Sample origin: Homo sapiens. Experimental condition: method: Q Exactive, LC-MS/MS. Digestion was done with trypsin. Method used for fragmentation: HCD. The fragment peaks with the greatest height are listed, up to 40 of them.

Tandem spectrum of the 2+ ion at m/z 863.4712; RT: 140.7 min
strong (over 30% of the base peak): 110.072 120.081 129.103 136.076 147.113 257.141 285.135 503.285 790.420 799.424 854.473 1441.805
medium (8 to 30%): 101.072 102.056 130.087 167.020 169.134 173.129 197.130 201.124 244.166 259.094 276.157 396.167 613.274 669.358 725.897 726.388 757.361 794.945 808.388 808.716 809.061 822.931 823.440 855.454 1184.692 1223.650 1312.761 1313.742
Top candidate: HFEQAIERVIGGLEK, confident, 99%
Error: +4.0 ppm
Share of listed intensity explained: 68%
Cleavages seen: 9 of 14
Protein match: Mitochondrial inner membrane m-AAA protease component AFG3L2 (AFG3L2, Q9Y4W6)
Taxon: Homo sapiens
Measured neutral mass: 1724.928 Da
Order not shown by the fragments: I6-I10
Peak labels:
imm. Q: 101.07
imm. E: 102.06
imm. H: 110.07
imm. F: 120.08
y1-18: 129.10
y1-17: 130.09
y1: 147.11
a2: 257.14
y2: 276.16
b2: 285.14
b3-18: 396.17
y5: 503.29
b5: 613.27
b12^2+: 669.36
b13^2+: 725.90
b14^2+: 790.42
y14^2+: 794.95
precursor-18^2+: 854.47
y11: 1184.69
b10: 1223.65
y12: 1312.76
y13: 1441.81